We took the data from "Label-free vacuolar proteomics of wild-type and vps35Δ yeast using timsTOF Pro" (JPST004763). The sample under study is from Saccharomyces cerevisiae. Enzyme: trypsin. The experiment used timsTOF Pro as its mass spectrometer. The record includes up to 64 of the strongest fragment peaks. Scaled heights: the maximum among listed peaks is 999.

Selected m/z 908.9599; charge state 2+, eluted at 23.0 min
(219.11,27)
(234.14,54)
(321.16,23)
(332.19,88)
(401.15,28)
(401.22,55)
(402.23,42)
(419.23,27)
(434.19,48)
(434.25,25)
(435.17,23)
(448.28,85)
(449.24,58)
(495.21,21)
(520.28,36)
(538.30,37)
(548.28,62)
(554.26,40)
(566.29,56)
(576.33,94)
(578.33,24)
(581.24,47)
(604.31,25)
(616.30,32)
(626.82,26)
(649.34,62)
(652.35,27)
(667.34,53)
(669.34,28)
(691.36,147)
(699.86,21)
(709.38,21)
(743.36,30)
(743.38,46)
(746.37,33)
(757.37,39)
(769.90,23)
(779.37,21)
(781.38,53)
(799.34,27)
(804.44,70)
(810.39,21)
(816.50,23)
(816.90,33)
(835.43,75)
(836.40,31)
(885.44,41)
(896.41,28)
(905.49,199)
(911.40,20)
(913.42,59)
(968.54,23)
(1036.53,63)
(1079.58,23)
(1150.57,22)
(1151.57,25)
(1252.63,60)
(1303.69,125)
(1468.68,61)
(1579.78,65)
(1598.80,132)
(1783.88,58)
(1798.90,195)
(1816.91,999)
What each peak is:
219.11	b2
234.14	y2
332.19	b3
401.22	b4-H2O
419.23	b4
448.28	y4
449.24	int. ISFT
538.30	a5
548.28	b5-H2O
566.29	b5
576.33	y5
649.34	b6-H2O
667.34	b6
691.36	y6
699.86	y12++
743.38	y13++
781.38	b7
804.44	y7
835.43	y15++
905.49	y8
1036.53	y9
1150.57	y10
1151.57	y10 13C
1468.68	y13-NH3
1598.80	y14
1816.91	parent
Proposed peptide: FAISFTNMTLDQTLSK (near certain, 99%)
Modifications: none
Calculated mass: 1815.9077 Da
Explained intensity: 64%
Backbone bonds with an ion: 13 of 15
Species: Saccharomyces cerevisiae